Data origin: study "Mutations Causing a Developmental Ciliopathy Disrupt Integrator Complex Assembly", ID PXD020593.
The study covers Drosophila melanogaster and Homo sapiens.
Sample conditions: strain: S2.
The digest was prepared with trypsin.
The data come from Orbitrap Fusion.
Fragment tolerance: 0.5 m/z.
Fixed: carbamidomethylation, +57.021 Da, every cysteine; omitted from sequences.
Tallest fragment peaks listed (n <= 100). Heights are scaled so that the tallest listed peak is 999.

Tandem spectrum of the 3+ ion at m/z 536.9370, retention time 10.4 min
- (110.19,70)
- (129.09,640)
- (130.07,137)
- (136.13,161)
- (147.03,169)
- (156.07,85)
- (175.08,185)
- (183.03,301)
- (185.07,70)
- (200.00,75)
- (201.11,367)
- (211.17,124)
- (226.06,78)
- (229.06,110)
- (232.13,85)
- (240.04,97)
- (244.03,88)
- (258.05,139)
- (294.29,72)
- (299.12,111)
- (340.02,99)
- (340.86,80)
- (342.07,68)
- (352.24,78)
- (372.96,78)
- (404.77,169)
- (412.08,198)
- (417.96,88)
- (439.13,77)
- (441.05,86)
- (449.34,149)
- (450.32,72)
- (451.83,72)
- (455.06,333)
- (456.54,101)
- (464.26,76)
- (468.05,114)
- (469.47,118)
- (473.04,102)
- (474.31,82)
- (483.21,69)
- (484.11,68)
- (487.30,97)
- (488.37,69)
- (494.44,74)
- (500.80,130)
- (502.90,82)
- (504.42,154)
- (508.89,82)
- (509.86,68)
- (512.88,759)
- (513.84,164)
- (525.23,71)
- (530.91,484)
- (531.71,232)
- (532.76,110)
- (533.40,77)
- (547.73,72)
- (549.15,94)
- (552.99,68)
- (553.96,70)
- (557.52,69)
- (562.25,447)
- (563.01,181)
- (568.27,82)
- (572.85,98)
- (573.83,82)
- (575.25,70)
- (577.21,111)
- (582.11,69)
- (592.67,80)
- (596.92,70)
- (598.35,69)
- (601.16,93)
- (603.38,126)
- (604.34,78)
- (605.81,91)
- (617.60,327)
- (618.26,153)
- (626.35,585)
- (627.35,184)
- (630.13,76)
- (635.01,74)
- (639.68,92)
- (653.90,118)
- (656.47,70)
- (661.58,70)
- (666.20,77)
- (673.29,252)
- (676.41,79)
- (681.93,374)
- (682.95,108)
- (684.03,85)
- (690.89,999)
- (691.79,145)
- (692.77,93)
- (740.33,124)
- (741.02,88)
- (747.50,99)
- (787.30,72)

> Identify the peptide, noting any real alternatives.
EVEQVSEKYREGR [99%]

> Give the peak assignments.
690.89 [y11++]; 512.88 [y8++]; 626.35 [y10++]; 530.91 [precursor-H2O+++]; 562.25 [y9++]; 201.11 [a2+]; 175.08 [y1+]; 404.77 [y6++]; 136.13 [Y immonium]; 740.33 [y12++]; 469.47 [y7++]; 229.06 [b2+]; 232.13 [y2+]; 568.27 [b5-NH3+]

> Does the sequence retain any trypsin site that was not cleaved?
Cleavage did not occur after K8 and R10; the total is 2.

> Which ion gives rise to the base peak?
Ion: y11++. m/z: 690.89. Corresponds to the last 11 residues (EQVSEKYREGR), charge 2+.

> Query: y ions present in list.
y1, y2, y6, y7, y8, y9, y10, y11 and y12.

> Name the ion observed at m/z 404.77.
The ion y6++ accounts for m/z 404.77: the last 6 residues (KYREGR), charge 2+.